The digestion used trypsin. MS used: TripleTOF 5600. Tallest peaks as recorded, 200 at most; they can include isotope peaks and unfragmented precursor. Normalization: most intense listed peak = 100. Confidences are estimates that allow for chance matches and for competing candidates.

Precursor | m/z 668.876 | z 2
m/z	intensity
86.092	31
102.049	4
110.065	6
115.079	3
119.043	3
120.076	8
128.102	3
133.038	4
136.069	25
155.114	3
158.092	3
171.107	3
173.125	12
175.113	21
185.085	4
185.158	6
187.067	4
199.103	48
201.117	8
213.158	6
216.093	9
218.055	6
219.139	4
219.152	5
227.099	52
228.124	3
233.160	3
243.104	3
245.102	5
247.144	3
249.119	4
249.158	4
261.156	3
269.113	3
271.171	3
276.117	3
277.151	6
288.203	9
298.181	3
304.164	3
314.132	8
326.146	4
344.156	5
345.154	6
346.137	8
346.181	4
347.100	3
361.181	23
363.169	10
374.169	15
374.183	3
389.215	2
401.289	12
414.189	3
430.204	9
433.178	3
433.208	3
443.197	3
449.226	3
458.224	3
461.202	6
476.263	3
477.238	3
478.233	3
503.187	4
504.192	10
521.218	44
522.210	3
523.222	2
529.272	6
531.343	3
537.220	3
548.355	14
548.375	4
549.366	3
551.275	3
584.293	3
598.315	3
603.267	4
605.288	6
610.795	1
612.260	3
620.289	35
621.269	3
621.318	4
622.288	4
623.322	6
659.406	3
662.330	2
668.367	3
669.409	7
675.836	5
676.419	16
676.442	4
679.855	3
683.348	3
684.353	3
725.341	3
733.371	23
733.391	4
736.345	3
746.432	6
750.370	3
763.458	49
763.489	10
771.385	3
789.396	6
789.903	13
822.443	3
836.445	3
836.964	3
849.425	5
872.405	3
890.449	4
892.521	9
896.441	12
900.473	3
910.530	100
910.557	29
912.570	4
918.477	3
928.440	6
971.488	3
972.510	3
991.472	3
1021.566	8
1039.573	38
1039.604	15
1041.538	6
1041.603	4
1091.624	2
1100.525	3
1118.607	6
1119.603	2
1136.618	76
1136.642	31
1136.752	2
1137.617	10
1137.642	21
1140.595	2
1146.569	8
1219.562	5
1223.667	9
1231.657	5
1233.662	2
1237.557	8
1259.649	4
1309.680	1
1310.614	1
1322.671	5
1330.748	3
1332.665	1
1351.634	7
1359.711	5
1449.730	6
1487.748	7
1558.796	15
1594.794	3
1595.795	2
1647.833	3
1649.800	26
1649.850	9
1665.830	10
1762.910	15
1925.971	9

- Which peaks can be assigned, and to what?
  288.203 → y2 +IR
401.289 → y3 +L
548.355 → y4 +F
676.419 → y5 +Q
763.458 → y6 +S
910.530 → y7 +F
1039.573 → y8 +E
1136.618 → y9 +P
1223.667 → y10 +S
298.181 → b3 +LSP
789.396 → b7
158.092 → y1-17
531.343 → y4-17
746.432 → y6-17
892.521 → y7-18
1021.566 → y8-18
1118.607 → y9-18
771.385 → b7-18
173.125 → a2
363.169 → internal FSQ
1119.603 → y9-18 isotope
1137.617 → y9 isotope

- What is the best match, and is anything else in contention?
  LSPEFSQFLIR, probability 0.99